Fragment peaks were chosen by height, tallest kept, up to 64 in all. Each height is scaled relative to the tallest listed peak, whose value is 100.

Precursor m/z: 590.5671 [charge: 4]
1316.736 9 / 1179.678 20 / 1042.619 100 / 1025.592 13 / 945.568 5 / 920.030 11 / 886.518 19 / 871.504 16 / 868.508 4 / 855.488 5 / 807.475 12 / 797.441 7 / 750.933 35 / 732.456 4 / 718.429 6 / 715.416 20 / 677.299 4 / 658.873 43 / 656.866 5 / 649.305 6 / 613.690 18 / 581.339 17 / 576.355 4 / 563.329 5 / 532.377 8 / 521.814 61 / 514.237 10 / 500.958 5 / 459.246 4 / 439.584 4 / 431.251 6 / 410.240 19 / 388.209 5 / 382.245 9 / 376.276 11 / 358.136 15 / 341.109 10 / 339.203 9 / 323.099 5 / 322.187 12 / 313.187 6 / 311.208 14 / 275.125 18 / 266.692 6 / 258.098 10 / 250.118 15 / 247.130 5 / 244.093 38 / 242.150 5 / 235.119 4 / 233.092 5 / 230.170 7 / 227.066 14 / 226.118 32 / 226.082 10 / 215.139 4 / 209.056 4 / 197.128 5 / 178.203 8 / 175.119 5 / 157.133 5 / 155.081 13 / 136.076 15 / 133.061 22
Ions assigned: y1 at 175.119 | y2 at 532.377 | y2++ at 266.692 | y4 at 732.456 | y6 at 945.568 | y7 at 1042.619 | y7++ at 521.814 | y8 at 1179.678 | y9 at 1316.736 | y9++ at 658.873 | y9+++ at 439.584 | y10++ at 715.416 | y11++ at 750.933 | y11+++ at 500.958 | y12++ at 807.475 | y14++ at 871.504 | y14+++ at 581.339 | y15++ at 920.030 | y15+++ at 613.690 | b2 at 244.093 | b3 at 358.136 | y7-NH3 at 1025.592 | b2-H2O at 226.082 | b2-NH3 at 227.066 | b3-NH3 at 341.109 | internal PG at 155.081 | internal PGA at 226.118 | internal HP at 235.119 | internal GAI at 242.150 | internal HH-CO at 247.130 | internal HH at 275.125 | internal GAIA at 313.187 | internal AIH at 322.187 | internal PGAI at 339.203 | internal IHH at 388.209 | internal PGAIA at 410.240 | internal AIHH at 459.246 | internal PNVAEK[TMT6plex] at 868.508 | Imm-Y at 136.076 | whole tag at 230.170
Match: DQNYPGAIAIHHPNVAEK[TMT6plex]R (firm)
PTMs: a TMT 6/10/11-plex tag on K18 | Share of listed intensity explained: 77% | Bonds covered: 14 of 18 | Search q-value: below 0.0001 | Protein: Protease 1 (P15636) | Location: 343-361 | Organism: Achromobacter lyticus | Observed mass: 2358.239 Da | Order not shown by the fragments: D1-Q2, G6-A7, N14-V15, A16-E17

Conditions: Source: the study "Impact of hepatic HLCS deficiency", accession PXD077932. The sample was prepared from Mus musculus. Sample details: run type: fraction series; material: liver; genotype: Hlcs floxed; time: 24 h fasted; tmt mix: eGFP-injected control and iCre-injected Hlcs liver knockout; fraction: 17. Enzymatic digestion was performed using trypsin. The instrument was Orbitrap Fusion Lumos, and the fragmentation method was HCD.